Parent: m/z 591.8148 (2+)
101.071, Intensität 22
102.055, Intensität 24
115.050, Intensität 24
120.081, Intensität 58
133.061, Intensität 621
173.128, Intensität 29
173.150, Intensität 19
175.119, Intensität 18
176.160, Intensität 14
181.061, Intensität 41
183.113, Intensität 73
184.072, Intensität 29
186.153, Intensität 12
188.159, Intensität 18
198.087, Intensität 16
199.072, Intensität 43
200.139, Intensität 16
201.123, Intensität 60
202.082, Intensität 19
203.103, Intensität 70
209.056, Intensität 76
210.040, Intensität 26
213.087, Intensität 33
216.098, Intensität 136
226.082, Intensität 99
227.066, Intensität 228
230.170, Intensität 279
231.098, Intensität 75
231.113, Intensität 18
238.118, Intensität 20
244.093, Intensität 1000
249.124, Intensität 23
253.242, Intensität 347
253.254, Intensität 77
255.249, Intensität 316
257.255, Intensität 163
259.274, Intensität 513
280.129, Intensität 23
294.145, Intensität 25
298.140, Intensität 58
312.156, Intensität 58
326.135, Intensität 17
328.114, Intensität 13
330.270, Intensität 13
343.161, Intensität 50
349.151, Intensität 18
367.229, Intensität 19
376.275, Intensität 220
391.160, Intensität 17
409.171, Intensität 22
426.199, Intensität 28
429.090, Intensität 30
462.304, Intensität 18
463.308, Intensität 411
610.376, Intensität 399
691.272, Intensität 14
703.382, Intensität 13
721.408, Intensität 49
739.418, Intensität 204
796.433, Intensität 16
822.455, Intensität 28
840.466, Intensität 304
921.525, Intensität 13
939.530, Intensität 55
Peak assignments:
imm(Q): 101.071
imm(E): 102.055
imm(F): 120.081
VT-CO internal: 173.128
VT-H2O internal: 183.113
VT internal: 201.123
TE-CO internal: 203.103
TE-H2O internal: 213.087
a2+: 216.098
b2-H2O+: 226.082
b2-NH3+: 227.066
tag ion: 230.170
TE internal: 231.098
b2+: 244.093
b3-NH3+: 326.135
b3+: 343.161
y1+: 376.275
b4-H2O+: 426.199
y2+: 463.308
y3+: 610.376
y4-H2O+: 721.408
y4+: 739.418
y5-H2O+: 822.455
y5+: 840.466
y6-H2O+: 921.525
y6+: 939.530
Proposed peptides: {"DQVTEFSK[TMT6plex]": 0.99}
Molecular formula: C49[13C]4H84N11[15N]O18 | Calculated mass: 1181.6131 Da | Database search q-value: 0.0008 | Species: Cyprinodon variegatus | Measured neutral mass: 1181.615 Da

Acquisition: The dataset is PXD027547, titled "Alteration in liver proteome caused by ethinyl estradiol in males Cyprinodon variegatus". The origin of the sample is Cyprinodon variegatus. Sample conditions: run type: fraction series; material: liver; sex: male; TMT mix: 5 ethinyl estradiol 100 ng/L pools and 5 solvent control (DMSO) pools; time: 7 days exposure. Digestion was done with trypsin. Spectrometer: LTQ Orbitrap Elite.